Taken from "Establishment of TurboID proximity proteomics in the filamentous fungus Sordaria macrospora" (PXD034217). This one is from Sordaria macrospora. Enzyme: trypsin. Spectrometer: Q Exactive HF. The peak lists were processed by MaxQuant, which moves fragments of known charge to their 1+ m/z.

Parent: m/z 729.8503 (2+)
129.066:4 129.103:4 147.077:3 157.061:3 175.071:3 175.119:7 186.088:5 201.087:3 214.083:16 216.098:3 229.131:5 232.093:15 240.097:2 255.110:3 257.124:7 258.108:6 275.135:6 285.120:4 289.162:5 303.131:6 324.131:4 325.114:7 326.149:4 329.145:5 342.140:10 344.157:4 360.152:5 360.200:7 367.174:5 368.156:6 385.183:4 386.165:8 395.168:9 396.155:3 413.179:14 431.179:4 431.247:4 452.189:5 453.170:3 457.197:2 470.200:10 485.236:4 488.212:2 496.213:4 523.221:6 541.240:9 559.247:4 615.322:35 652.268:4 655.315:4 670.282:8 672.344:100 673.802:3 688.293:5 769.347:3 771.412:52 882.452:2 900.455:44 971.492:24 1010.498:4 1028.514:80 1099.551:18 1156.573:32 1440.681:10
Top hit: SSGAGAGAEVGPSAANR
Confidence in the match: secure
Next best: none close
Molecular formula: C57H95N21O24
Mass error: +0.1 ppm
Share of listed intensity explained: 84%
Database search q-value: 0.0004
Protein's organism: Sordaria macrospora
Precursor neutral mass: 1457.686 Da
Residues the ladder does not order: P12-A14
Peak annotations: 175.12 y1; 289.16 y2; 360.20 y3; 615.32 y6; 672.34 y7; 771.41 y8; 900.46 y9; 971.49 y10; 1028.51 y11; 1099.55 y12; 1156.57 y13; 175.07 b2; 232.09 b3; 303.13 b4; 360.15 b5; 488.21 b7; 559.25 b8; 688.29 b9; 655.32 y7-17; 882.45 y9-18; 1010.50 y11-18; 157.06 b2-18; 214.08 b3-18; 285.12 b4-18; 342.14 b5-18; 413.18 b6-18; 470.20 b7-18; 541.24 b8-18; 670.28 b9-18; 769.35 b10-18; 147.08 a2; 275.14 a4; 129.07 GA internal; 186.09 AN internal; 201.09 AE internal; 216.10 SGA internal; 240.10 GAE-18 internal; 257.12 AAN internal; 258.11 GAE internal; 329.15 AGAE internal; 344.16 SAAN internal